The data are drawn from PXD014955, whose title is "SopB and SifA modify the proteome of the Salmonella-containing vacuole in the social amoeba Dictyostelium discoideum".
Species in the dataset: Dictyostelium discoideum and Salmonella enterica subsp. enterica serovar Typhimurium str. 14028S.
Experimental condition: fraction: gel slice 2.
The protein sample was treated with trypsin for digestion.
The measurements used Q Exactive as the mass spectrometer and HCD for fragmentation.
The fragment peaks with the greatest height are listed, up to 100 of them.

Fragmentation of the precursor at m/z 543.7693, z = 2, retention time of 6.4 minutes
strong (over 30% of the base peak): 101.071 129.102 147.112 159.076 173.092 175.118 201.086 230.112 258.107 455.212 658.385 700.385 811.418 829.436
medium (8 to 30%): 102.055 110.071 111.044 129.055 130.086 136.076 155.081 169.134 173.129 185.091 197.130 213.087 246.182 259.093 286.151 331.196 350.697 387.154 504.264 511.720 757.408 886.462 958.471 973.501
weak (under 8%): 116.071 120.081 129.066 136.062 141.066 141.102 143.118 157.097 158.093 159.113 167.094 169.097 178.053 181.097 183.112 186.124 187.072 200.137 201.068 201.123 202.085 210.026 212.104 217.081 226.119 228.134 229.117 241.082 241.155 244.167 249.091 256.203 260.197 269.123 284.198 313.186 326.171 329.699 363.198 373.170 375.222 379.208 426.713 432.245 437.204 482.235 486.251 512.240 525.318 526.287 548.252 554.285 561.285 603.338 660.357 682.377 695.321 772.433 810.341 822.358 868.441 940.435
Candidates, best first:
#1 [Carbamidomethyl]-AEEPVEEVK (prob. 75%)
#2 AE[Carbamidomethyl]EPVEEVK (prob. 5%)
These differ only in where the modification sits.
Source protein: Probable serine/threonine-protein kinase kinX (kinX, Q23915) | Neutral mass: 1085.524 Da
Matched peaks, taking the likeliest candidate: 101.071 a1+ | 102.055 imm E | 129.066 b1+ | 129.102 y1-H2O+ | 130.086 y1-NH3+ | 147.112 y1+ | 230.112 a2+ | 246.182 y2+ | 258.107 b2+ | 326.171 internal EPV | 350.697 y6++ | 375.222 y3+ | 387.154 b3+ | 455.212 internal EEPV | 486.251 y4-H2O+ | 504.264 y4+ | 554.285 internal PVEEV | 603.338 y5+ | 682.377 y6-H2O+ | 700.385 y6+ | 811.418 y7-H2O+ | 829.436 y7+ | 940.435 b8+ | 958.471 y8+